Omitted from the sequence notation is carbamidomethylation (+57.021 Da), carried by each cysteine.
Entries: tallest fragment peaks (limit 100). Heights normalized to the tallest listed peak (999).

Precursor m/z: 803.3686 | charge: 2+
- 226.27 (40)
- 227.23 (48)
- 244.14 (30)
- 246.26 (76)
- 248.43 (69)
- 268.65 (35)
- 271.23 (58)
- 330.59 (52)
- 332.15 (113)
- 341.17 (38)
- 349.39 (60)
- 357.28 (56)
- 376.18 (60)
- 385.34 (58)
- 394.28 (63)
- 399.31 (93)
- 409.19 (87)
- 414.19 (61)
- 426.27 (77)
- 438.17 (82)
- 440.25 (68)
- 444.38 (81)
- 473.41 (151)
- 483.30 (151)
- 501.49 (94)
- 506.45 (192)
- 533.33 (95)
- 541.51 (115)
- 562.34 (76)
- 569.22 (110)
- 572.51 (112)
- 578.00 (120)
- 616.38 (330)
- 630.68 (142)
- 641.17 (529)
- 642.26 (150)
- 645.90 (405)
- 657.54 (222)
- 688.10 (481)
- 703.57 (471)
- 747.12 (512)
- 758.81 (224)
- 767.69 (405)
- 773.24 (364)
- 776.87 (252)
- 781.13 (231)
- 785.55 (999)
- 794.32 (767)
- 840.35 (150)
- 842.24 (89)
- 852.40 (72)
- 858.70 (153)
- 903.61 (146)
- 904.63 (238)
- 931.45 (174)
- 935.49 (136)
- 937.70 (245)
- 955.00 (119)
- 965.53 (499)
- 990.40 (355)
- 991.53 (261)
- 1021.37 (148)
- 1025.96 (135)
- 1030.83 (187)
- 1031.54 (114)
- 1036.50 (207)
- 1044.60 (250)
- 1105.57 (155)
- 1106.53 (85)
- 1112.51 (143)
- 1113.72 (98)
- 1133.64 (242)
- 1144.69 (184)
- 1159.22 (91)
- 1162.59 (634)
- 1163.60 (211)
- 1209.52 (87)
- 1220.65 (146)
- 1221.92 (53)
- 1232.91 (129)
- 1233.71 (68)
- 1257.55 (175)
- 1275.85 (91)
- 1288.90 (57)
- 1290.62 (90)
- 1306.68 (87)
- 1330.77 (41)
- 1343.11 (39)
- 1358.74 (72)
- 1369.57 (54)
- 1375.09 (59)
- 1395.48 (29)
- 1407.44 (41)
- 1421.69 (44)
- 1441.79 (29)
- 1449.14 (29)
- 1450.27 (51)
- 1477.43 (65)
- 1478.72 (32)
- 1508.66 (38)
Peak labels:
| m/z | ion |
|---|---|
| 248.43 | y2 |
| 349.39 | y3 |
| 641.17 | y5 |
| 903.61 | y7 |
| 990.40 | y8 |
| 1105.57 | y9 |
| 1162.59 | y10 |
| 1290.62 | y11 |
| 645.90 | y11^2 |
| 747.12 | y13^2 |
| 444.38 | b4 |
| 501.49 | b5 |
| 616.38 | b6 |
| 965.53 | b9 |
| 1257.55 | b11 |
| 1358.74 | b12 |
| 426.27 | b4-H2O |
| 483.30 | b5-H2O |
| 1441.79 | b13-H2O |
| 473.41 | a5 |
| 703.57 | y12^2 or b7 |
| 794.32 | precursor-H2O^2 |
| 642.26 | y5 iso1 |
| 991.53 | y8 iso1 |
| 1106.53 | y9 iso1 |
| 1163.60 | y10 iso1 |
ID: ISDKGDSFDYETTK
Assignment confidence: 99%
Runners-up: nothing close
PTMs: none | Elemental formula: C69H104N16O28 | Precursor error: +1.3 ppm | Explained intensity: 40% | Cleavages seen: 9 of 13 | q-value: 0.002 | Organism: Staphylococcus aureus | Order not fixed by the main ion series: S2-D3, F8-D9, Y10-E11, T13-K14

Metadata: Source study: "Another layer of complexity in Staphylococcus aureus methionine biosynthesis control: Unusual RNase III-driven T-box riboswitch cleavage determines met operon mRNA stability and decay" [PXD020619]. The sample was prepared from Staphylococcus aureus subsp. aureus str. Newman. Sample conditions: strain: Newman; material: cells; medium: chemically defined medium without methionine; treatment: methionine addition after methionine deprivation; dose: 10 mM methionine. Proteolysis was carried out with trypsin. Fragments were measured at unit resolution, so match them within 0.5 m/z.